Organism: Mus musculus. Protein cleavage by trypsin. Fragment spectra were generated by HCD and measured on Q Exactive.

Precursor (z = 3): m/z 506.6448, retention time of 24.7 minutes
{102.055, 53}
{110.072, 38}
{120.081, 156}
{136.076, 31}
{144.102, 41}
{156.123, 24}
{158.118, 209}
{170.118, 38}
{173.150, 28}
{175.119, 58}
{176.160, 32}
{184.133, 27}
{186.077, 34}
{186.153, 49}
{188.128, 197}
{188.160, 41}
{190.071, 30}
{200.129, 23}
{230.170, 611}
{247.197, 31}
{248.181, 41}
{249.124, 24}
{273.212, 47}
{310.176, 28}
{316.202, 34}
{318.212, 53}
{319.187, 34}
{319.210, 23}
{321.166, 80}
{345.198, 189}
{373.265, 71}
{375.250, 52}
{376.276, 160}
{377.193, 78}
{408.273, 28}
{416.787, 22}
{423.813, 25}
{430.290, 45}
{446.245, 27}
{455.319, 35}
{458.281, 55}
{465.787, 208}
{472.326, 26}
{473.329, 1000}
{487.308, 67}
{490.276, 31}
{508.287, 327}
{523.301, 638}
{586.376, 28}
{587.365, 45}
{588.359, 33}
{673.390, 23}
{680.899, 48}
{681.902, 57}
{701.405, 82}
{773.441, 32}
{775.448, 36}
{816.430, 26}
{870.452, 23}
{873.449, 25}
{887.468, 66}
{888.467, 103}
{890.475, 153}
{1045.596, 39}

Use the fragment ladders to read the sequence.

Taking the precursor at m/z 506.6448 with its charge of 3+, we get a neutral mass of 1516.913 Da.

In the y series, reading runs from the C-terminus and begins at water plus a proton (19.018):
y1 376.276: +357.258 = K(+229.16)
y2 473.329: +97.053 = P
y3 588.359: +115.030 = D
From the last y ion up to MH+: 929.56 = an unassigned stretch

The b series is read from the N-terminus and starts from a proton (1.007):
b1 345.198: +344.191 = maybe D, after taking off the terminal +229.16
b2 458.281: +113.083 = L/I
b ion 1045.596: +587.315 = an unassigned stretch
From: last b ion; to: whole peptide (MH+ - H2O); difference: 454.31 = maybe K(+229.16) + P; order not shown

From b 458.281, y 588.359 and the neutral mass: 472.29 = maybe D + K(+229.16); order not shown

The steps fix [344.191]L[472.29]DPK[+229.1629], where a mass stands for residues that they leave open. Any L could be I.

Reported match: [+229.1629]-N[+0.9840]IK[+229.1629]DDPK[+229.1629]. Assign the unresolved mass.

344.191 = [+229.1629]-N[+0.9840] (calculated 344.190)
472.29 = K[+229.1629]D (calculated 472.285)
Total: 1516.907 Da calculated, 1516.913 Da from the precursor.

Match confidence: 99%
Interpreted peaks:
230.170 → intact tag
345.198 → b(1)
376.276 → y(1)
408.273 → b(3)(2+)
430.290 → a(2)
455.319 → y(2)-H2O
458.281 → b(2)
465.787 → b(4)(2+)
473.329 → y(2)
523.301 → b(5)(2+)
586.376 → int. IK[+229.1629]D
587.365 → y(6)(2+)
588.359 → y(3)
701.405 → int. IK[+229.1629]DD
1045.596 → b(5)